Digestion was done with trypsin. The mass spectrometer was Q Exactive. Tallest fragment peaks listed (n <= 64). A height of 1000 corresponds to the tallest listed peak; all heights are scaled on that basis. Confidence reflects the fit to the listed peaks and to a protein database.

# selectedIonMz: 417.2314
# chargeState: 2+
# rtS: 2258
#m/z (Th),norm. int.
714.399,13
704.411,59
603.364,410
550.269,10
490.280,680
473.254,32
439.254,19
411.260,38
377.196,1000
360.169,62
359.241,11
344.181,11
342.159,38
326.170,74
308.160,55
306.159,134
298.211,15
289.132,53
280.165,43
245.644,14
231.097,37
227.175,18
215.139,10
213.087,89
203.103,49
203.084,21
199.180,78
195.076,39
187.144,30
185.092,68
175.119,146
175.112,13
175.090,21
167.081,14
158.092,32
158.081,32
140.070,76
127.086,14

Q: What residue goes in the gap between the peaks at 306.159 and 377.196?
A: The gap is 71.037, which matches alanine (A), residue mass 71.037.

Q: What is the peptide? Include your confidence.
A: {"ETLIAMR": 0.99}

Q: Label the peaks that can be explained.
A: y1-NH3 = 158.092; internal AM-CO = 175.090; y1 = 175.119; internal TL-CO = 187.144; internal LI-CO = 199.180; internal AM = 203.084; a2 = 203.103; b2-H2O = 213.087; internal TL = 215.139; internal LI = 227.175; b2 = 231.097; y4^2+ = 245.644; y2-NH3 = 289.132; internal LIA = 298.211; y2 = 306.159; b3-H2O = 326.170; b3 = 344.181; y3-NH3 = 360.169; y3 = 377.196; b4-H2O = 439.254; y4-NH3 = 473.254; y4 = 490.280; y5 = 603.364; y6 = 704.411

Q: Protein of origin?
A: Peptide deformylase (def, P68826), residues 32 to 38; the same sequence is also encoded elsewhere (other genes: 2).